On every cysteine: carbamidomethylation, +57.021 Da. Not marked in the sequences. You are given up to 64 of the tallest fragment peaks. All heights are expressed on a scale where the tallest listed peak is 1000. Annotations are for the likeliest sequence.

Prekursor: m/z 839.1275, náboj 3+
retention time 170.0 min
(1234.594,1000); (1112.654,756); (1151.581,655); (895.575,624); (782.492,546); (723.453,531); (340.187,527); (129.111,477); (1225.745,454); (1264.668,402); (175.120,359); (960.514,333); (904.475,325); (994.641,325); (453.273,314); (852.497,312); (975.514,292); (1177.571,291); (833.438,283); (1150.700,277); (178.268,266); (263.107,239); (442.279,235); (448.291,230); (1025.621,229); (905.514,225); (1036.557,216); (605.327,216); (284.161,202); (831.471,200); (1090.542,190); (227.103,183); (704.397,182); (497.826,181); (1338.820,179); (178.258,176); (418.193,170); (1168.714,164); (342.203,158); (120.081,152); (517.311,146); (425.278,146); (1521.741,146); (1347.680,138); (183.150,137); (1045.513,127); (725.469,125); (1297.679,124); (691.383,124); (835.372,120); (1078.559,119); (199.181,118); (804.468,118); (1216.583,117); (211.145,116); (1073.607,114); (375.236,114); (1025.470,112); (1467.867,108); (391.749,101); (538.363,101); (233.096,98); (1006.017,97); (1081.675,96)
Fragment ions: 1234.594 y12+; 895.575 b9+; 782.492 b8+; 175.120 y1+; 904.475 y8+; 994.641 b10+; 975.514 y9+; 1177.571 y11+; 833.438 y7+; 1150.700 b12-H2O+; 448.291 b9++; 605.327 y5+; 1090.542 y10+; 704.397 y6+; 497.826 b10++; 1338.820 b14+; 1168.714 b12+; 1521.741 y15+; 1347.680 y13+; 725.469 b7+; 1216.583 y12-H2O+; 375.236 y3+; 391.749 b8++; 1081.675 b11+
Best match: RVVVTGLGIVSSIGSDAAEVTESLR
P(correct): 0.99
Lower-ranked matches: none close
Modified residues: none
Chemical formula: C107H187N31O38
Bond coverage: 16 of 24
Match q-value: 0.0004
Protein's organism: Rhizobium etli
Order not shown by the fragments: R1-L7, T21-E22, S23-L24

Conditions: In terms of species, the sample is from Rhizobium etli CFN 42. Peptides were produced with trypsin as the protease. Fragment spectra were generated by HCD and measured on LTQ.